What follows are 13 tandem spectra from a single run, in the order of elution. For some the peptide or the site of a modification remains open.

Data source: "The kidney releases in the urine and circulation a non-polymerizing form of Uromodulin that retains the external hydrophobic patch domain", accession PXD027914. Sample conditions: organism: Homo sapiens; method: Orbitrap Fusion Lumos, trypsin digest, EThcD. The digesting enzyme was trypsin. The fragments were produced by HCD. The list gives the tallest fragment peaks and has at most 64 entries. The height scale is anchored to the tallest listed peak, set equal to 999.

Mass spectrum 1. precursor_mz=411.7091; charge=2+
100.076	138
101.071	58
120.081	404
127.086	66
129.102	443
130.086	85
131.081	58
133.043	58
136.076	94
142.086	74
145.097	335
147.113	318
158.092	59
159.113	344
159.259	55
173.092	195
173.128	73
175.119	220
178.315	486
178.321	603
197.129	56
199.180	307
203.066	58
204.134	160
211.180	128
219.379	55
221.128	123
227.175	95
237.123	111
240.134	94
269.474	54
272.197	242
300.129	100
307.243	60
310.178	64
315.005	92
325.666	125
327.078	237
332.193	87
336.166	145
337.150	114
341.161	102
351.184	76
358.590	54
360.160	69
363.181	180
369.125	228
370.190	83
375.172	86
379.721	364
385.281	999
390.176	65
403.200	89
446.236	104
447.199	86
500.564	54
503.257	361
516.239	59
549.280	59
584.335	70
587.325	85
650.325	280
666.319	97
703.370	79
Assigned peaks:
y2	204.134
y3	332.193
y4	446.236
y5	503.257
y6	650.325
y6++	325.666
b2	173.092
a2	145.097
precursor-NH3++	403.200
GNQ internal	300.129
FGNQ internal	447.199
imm. Q	101.071
imm. F	120.081
Likeliest peptide: ATFGNQKG
Confidence: 85%

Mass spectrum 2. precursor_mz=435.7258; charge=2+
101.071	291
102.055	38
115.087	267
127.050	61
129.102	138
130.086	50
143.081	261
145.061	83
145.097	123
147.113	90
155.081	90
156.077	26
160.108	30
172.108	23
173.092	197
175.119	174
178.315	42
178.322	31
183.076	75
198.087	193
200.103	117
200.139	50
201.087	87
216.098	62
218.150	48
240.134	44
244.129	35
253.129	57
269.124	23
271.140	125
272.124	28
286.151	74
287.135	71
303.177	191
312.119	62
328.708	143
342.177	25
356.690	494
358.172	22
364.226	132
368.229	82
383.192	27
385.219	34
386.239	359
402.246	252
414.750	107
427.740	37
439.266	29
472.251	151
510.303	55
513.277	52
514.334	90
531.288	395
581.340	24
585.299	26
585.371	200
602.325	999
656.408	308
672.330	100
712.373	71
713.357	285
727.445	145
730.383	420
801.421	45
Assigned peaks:
y1	175.119
y5	513.277
y7	712.373
y7++	356.690
b3	287.135
b4	358.172
y3-NH3	342.177
b3-H2O	269.124
imm. Q	101.071
Likeliest peptide: SAQAGPSPR
Confidence: 25%
Other possibilities: PGLDANQR (5%)
Another sequence also explains some of the peaks.

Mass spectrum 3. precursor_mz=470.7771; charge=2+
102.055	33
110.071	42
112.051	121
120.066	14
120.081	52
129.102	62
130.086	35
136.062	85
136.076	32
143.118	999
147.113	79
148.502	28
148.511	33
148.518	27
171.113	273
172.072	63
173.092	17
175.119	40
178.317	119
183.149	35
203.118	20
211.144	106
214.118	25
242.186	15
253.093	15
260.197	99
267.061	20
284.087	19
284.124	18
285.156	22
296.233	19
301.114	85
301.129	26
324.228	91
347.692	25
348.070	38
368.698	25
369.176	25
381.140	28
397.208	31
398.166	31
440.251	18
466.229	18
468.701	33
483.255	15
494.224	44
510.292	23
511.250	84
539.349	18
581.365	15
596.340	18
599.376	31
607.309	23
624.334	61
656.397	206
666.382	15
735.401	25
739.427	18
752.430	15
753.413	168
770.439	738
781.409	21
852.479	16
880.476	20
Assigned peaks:
y1	147.113
y2	260.197
y5	599.376
y6	656.397
y7	770.439
b2	171.113
b3	285.156
y1-H2O	129.102
y1-NH3	130.086
y2-H2O	242.186
y5-H2O	581.365
y7-H2O	752.430
y7-NH3	753.413
y8-NH3	852.479
a2	143.118
NG internal	172.072
PL-CO internal	183.149
PL internal	211.144
VN internal	214.118
GEP internal	284.124
NGE internal	301.114
PLI internal	324.228
GEPL internal	397.208
NGEP internal	398.166
imm. E	102.055
Likeliest peptide: AVNGEPLIK
Confidence: 80%

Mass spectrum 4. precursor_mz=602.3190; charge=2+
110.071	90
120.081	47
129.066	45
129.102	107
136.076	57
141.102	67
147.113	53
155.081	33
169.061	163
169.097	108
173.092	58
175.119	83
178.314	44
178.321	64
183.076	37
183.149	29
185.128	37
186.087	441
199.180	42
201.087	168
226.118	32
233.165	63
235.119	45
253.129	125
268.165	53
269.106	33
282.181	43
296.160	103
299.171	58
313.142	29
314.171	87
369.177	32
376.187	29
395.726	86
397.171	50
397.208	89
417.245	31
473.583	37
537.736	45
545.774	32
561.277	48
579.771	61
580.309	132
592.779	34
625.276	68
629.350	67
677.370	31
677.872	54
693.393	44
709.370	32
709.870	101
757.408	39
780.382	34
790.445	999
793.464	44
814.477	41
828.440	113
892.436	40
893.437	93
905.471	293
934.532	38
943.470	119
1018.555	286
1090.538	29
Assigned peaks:
y1	175.119
y3	417.245
y4	580.309
y5	693.393
y6	790.445
y6++	395.726
y7	905.471
y8	1018.555
b2	186.087
b3	299.171
b2-NH3	169.061
b4-NH3	397.171
imm. Y	136.076
Likeliest peptide: GQLDPIYIER
Confidence: 90%

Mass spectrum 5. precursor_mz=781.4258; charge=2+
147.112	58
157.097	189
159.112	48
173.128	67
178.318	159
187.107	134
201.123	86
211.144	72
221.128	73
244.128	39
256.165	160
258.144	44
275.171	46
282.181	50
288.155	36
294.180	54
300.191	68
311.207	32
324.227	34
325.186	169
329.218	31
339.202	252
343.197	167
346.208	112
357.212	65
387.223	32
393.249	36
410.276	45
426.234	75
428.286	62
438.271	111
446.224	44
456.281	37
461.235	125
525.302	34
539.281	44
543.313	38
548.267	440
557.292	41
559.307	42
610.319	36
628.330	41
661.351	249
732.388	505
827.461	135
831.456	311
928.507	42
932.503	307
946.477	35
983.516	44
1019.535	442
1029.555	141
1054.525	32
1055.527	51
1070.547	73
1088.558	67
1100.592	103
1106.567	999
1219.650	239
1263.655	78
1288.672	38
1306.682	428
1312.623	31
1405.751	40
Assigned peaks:
y1	147.112
y2	275.171
y3	346.208
y4	461.235
y5	548.267
y6	661.351
y7	732.388
y8	831.456
y9	932.503
y10	1019.535
y11	1106.567
y12	1219.650
y13	1306.682
y14	1405.751
b2	157.097
b3	256.165
b4	343.197
b5	456.281
b6	543.313
y2-NH3	258.144
y11-H2O	1088.558
y13-H2O	1288.672
b4-H2O	325.186
b5-H2O	438.271
b6-H2O	525.302
a5	428.286
SL-CO internal	173.128
SL internal	201.123
SLS internal	288.155
VSLS internal	387.223
Likeliest peptide: GVVSLSSTVAISDAQK
Confidence: 99%
Further peaks fit a co-eluting peptide: SVIYATTPEQLAAAK, charge 2, m/z 781.93; its peaks: b2 187.107, b3 300.191, y8 827.461, y9 928.507, y10 1029.555, y11 1100.592, y12 1263.655

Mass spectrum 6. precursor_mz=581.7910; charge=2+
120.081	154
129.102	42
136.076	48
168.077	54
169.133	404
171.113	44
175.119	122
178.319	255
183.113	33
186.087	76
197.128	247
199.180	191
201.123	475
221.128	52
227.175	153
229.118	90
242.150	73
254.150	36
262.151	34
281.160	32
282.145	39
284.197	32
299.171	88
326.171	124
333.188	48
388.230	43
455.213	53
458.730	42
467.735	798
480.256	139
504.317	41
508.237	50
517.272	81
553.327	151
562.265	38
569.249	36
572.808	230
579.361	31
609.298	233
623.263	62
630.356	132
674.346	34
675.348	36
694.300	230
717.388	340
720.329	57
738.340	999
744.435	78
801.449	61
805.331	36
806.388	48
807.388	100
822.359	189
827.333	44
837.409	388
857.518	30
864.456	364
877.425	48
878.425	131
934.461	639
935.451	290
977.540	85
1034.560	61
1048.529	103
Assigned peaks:
y1	175.119
y2	262.151
y3	333.188
y4	480.256
y5	609.298
y6	738.340
y7	837.409
y8	934.461
y8++	467.735
b2	229.118
b3	326.171
y6-H2O	720.329
y8-H2O++	458.730
a2	201.123
PV-CO internal	169.133
PV internal	197.128
PVEE internal	455.213
imm. F	120.081
Likeliest peptide: DLPVEEFASR
Confidence: 99%

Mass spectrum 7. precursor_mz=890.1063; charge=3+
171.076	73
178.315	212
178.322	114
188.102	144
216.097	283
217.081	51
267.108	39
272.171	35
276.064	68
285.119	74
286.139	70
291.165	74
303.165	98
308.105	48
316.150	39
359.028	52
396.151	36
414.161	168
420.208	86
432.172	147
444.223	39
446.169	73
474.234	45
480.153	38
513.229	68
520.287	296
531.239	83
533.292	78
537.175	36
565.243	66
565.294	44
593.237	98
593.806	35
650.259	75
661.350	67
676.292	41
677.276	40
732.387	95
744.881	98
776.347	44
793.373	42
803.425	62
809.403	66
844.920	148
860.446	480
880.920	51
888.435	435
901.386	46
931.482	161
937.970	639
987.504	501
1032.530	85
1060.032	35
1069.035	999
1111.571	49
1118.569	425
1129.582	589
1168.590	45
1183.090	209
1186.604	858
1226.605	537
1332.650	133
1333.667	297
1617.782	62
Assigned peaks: -
Likeliest peptide: no confident match

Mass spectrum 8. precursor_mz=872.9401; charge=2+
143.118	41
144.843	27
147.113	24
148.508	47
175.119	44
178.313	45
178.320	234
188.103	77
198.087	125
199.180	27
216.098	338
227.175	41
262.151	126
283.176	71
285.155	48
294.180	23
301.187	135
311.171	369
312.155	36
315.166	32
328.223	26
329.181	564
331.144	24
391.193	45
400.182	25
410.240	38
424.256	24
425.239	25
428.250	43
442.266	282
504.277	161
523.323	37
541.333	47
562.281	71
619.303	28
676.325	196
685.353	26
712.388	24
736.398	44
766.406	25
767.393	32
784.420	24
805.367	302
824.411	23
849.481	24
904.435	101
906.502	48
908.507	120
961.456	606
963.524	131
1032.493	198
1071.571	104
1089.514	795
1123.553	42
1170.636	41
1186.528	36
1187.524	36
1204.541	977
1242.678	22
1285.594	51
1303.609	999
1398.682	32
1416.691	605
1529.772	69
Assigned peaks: -
Likeliest peptide: no reliable match

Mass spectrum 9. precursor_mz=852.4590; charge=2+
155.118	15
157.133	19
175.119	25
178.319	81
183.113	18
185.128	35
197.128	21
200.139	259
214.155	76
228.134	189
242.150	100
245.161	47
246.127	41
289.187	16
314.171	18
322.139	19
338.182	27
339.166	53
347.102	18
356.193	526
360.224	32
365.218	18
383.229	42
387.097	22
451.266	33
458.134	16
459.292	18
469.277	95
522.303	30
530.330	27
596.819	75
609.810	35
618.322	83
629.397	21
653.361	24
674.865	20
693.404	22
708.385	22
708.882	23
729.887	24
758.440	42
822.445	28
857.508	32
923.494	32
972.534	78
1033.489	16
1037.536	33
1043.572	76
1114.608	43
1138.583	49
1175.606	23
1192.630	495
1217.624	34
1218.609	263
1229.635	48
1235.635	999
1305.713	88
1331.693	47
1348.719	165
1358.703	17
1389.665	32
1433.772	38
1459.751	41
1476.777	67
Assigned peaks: -
Likeliest peptide: no reliable match

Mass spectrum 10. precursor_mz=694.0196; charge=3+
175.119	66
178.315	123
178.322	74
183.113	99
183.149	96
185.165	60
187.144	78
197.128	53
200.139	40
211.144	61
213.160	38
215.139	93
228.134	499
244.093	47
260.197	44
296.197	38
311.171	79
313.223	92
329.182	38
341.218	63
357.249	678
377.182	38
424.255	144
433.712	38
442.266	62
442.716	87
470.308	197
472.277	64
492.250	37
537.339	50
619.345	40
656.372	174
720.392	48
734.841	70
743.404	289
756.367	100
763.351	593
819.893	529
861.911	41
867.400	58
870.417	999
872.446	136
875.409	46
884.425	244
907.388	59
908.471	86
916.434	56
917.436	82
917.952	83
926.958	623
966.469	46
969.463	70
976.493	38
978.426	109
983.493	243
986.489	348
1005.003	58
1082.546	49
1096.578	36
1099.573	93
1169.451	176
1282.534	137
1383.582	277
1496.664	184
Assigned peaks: -
Likeliest peptide: not identified

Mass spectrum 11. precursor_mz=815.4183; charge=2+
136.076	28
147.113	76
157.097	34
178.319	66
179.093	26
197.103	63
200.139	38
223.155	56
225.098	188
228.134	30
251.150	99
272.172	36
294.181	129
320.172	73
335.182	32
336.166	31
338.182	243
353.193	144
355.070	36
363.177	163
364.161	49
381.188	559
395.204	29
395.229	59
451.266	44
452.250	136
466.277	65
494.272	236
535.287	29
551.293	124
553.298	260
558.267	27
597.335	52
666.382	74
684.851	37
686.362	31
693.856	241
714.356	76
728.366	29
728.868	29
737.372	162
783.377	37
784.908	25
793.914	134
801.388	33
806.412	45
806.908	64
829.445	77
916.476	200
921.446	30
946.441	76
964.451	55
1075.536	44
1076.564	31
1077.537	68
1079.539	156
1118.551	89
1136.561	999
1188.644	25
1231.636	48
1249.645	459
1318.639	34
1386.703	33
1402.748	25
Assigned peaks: -
Likeliest peptide: no confident match

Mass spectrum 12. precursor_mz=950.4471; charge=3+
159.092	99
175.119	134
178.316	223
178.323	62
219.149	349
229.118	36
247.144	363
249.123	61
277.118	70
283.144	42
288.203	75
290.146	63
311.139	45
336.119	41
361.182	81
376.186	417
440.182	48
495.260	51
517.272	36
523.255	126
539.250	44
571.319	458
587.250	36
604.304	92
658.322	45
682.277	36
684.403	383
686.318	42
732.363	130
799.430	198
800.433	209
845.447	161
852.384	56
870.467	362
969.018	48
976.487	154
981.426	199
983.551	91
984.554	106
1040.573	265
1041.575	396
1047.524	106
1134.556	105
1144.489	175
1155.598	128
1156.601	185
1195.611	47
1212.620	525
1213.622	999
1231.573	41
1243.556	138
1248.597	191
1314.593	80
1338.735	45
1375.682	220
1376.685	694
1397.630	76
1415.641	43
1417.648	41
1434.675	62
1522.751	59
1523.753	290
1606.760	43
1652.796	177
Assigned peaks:
y1	175.119
y2	288.203
y4	517.272
y5	604.304
y6	732.363
y7	845.447
y8	976.487
y9	1047.524
y10	1134.556
y11	1248.597
y12	1434.675
y14	1606.760
b6	682.277
b8	852.384
b9	981.426
b10	1144.489
b11	1243.556
b12	1314.593
b13	1415.641
y11-NH3	1231.573
y12-NH3	1417.648
b13-H2O	1397.630
imm. W	159.092
Likeliest peptide: DHSINDGLEYVATWNSAMLQSNDLR
Confidence: 45%
Other possibilities: DHTVNDGLEYVATWNSAMLQSNDLR (40%)
Another sequence also explains some of the peaks.
Further peaks fit a co-eluting peptide: FVEFYGDGLADLPLADR, charge 2, m/z 949.47; its peaks: b2 247.144, y2 290.146, y3 361.182, b3 376.186, b4 523.255, y5 571.319, y6 684.403, b5 686.318, y7 799.430, y8 870.467, y9 983.551, y10 1040.573, y11 1155.598, y12 1212.620, y13 1375.682, y14 1522.751

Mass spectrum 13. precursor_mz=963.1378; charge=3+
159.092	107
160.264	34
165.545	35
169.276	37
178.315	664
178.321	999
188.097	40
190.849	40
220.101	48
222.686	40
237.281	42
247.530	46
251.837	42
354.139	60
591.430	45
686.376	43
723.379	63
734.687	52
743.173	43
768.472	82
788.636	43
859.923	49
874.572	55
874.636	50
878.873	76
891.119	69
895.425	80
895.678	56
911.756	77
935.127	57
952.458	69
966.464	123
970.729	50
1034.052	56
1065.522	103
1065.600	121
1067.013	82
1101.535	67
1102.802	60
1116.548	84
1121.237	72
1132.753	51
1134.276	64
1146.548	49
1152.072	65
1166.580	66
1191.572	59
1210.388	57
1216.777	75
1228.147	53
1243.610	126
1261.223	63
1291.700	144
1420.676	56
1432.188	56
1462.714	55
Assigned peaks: -
Likeliest peptide: none found